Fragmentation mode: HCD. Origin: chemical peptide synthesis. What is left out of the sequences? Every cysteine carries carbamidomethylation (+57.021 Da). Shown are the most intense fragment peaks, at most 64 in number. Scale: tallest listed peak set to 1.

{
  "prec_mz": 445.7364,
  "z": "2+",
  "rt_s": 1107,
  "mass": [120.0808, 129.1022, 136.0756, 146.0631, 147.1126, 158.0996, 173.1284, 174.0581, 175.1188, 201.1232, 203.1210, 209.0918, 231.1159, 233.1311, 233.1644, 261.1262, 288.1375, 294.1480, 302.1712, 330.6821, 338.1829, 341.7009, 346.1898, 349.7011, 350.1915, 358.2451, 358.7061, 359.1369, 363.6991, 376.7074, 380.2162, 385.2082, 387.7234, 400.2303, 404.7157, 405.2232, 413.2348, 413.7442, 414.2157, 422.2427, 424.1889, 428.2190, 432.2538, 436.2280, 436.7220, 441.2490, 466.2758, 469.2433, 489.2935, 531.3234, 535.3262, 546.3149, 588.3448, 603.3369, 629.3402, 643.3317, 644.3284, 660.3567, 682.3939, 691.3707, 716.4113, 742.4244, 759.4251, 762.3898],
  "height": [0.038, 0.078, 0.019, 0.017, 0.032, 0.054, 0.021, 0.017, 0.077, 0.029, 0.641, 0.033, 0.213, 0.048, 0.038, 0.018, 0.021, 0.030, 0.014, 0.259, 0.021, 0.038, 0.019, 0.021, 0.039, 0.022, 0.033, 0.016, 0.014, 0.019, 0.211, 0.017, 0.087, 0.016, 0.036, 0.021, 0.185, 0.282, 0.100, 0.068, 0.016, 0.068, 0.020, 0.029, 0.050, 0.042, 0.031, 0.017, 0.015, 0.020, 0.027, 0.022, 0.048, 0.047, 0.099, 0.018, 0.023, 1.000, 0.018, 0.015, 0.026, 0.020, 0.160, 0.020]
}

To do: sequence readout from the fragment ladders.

Precursor: m/z 445.7364; charge: 2+; neutral mass: 889.458 Da.

y-ion series, C-terminus onward, starting at 19.018 (water plus a proton):
y1 175.1188: +156.1010 = R
y3 489.2935: +314.1747 = possibly K + W
y4 546.3149: +57.0214 = G
y5 603.3369: +57.0220 = G
y6 660.3567: +57.0198 = G
y7 759.4251: +99.0684 = V
Interval from the last y ion to the full peptide (MH+): 131.04 = M

Beginning at a proton (1.007), read the b ions from the N-terminus:
b2 231.1159: +230.1086 = possibly E + T, or M + V
b3 288.1375: +57.0216 = G

What the steps support is MVGGG[314.1747 Da]R; they leave the rest open.

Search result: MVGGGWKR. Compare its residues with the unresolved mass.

- WK: calculated 314.174, observed 314.1747
Its calculated mass is 889.459 Da, and the precursor gives 889.458.

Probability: 99%
Fragment annotation: 175.1188 is y1+, 203.1210 is a2+, 231.1159 is b2+, 288.1375 is b3+, 302.1712 is y5++, 330.6821 is y6++, 380.2162 is y7++, 489.2935 is y3+, 546.3149 is y4+, 603.3369 is y5+, 643.3317 is y6-NH3+, 660.3567 is y6+, 759.4251 is y7+